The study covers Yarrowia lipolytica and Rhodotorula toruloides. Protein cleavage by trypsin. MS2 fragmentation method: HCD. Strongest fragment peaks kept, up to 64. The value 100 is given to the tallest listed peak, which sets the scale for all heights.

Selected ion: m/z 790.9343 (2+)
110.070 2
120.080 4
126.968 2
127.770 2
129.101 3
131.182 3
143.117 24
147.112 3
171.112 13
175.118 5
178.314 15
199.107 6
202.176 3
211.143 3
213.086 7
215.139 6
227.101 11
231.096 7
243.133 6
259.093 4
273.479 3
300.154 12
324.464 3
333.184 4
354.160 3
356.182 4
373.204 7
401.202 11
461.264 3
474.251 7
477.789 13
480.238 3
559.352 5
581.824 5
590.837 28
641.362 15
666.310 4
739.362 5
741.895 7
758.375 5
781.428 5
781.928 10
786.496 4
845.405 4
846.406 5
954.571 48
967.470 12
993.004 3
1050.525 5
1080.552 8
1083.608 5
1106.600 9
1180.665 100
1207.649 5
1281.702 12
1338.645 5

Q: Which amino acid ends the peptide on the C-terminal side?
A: R = arginine.

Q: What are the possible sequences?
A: GIETPEPAQVLLASR
P(correct): 99%

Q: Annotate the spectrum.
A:
a2 143.12
b2 171.11
y1 175.12
int. TP 199.11
int. ET-H2O 213.09
int. IE-CO 215.14
int. PE 227.10
int. ET 231.10
int. IE 243.13
b3 300.15
y3 333.18
a4 373.20
b4 401.20
y9++ 477.79
b5-H2O 480.24
y5 559.35
y11-H2O++ 581.82
y11++ 590.84
y12++ 641.36
parent-H2O++ 781.93
y7 786.50
y9 954.57
y10 1083.61
y11 1180.67
y12 1281.70

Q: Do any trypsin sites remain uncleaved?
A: No, none.

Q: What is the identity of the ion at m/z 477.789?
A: Identity of m/z 477.789: y9++ - the last 9 residues (PAQVLLASR), charge 2+.

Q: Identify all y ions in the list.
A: y1, y3, y5, y7, y9, y10, y11 and y12.

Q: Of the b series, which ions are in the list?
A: b2, b3 and b4.